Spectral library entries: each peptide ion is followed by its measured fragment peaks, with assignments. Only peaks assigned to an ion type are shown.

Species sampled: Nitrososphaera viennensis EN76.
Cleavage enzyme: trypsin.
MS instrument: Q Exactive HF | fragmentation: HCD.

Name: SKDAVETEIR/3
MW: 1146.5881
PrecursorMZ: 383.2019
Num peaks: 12
175.118 66 y1
216.134 22 b2
259.650 22 y4^2
288.202 100 y2
314.133 24 b3-NH3
399.232 19 y3-H2O
402.197 46 b4
417.242 36 y3
501.266 35 b5
518.292 63 y4
629.322 67 y5-H2O
647.334 32 y5
Estimated confidence: confident, 99%

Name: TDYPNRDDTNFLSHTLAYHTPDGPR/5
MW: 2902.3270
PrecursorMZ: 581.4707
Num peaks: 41
120.080 29 imm F
136.075 100 imm Y
145.060 3 internal-DG-CO
173.055 3 internal-DG
173.128 9 internal-LS-CO
175.118 5 y1
189.086 33 a2
199.071 3 b2-H2O
201.123 3 internal-LS
217.081 46 b2
225.098 8 internal-SH
239.113 5 internal-HT
271.139 16 y5^2
321.662 5 y6^2
326.145 3 internal-SHT
329.192 46 y3
380.143 4 b3
381.187 7 y7-H2O^2
390.191 4 y7^2
444.219 4 y4
541.271 61 y5
554.780 3 y10-H2O^2
578.069 3 precursor-NH3^5
578.269 4 precursor-NH3^5 M+1
605.302 6 y11-H2O^2
614.307 4 y11^2
614.809 5 y11^2 M+1
642.319 18 y6
673.831 6 y12-H2O^2
682.837 7 y12^2
717.346 10 y13-H2O^2
726.352 12 y13^2
773.891 4 y14-H2O^2
779.379 7 y7
782.891 7 y14^2
842.067 4 y22^3
842.401 8 y22^3 M+1
942.443 8 y8
995.468 3 y9-H2O
1013.472 7 y9
1126.560 5 y10
Estimated confidence: confident, 99%

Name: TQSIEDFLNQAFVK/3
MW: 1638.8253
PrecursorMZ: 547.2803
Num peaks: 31
120.080 100 imm F
129.102 10 y1-H2O
130.086 14 y1-NH3
147.112 25 y1
173.128 16 internal-SI-CO
201.123 8 internal-SI
230.113 21 b2
243.108 21 internal-NQ
245.075 4 internal-ED
246.180 14 y2
299.135 7 b3-H2O
314.145 12 internal-NQA
317.144 9 b3
393.246 14 y3
412.218 10 b4-H2O
430.228 4 b4
445.192 4 internal-SIED
461.213 6 internal-NQAF
464.285 14 y4
541.257 4 b5-H2O
559.271 4 b5
575.317 7 y5-NH3
592.342 8 y5
656.286 6 b6-H2O
674.299 16 b6
689.360 12 y6-NH3
706.386 52 y6
802.437 4 y7-NH3
803.355 7 b7-H2O
819.470 17 y7
821.364 8 b7
Estimated confidence: confident, 99%